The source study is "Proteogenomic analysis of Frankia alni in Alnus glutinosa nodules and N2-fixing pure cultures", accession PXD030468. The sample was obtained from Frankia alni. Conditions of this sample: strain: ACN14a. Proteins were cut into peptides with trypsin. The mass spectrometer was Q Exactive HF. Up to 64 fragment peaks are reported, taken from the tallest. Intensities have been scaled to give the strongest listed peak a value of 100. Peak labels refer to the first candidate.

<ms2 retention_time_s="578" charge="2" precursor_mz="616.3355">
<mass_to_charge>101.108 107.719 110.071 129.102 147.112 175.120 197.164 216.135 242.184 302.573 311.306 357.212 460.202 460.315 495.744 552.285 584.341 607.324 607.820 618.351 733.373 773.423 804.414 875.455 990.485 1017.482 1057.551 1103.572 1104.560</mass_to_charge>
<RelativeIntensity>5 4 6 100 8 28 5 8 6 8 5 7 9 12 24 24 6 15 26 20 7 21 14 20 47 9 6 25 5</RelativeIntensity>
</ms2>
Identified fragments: y1 +R at 175.12; y5 at 618.35; y6 +D at 733.37; y7 +A at 804.41; y8 +A at 875.46; y9 +D at 990.49; y9^2 at 495.74; y10 +L at 1103.57; y10^2 at 552.29; b2 +KL at 242.18; b3 +D at 357.21; b10 at 1057.55; a1 at 101.11; precursor-18^2 at 607.32; precursor-17^2 at 607.82
Proposed sequence: KLDAADKTVDR
How sure: 99%
PTMs: none
Elemental formula: C51H90N16O19
Calculated monoisotopic mass: 1230.6568 Da
Precursor mass error: -0.3 ppm
Cleavages seen: 7 of 10
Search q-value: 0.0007
Protein: Electron transfer flavoprotein subunit beta (fixA, Q0RDG6)
Organism: Frankia alni
Measured neutral mass: 1230.656 Da
Residues whose order the peaks leave open: K7-D10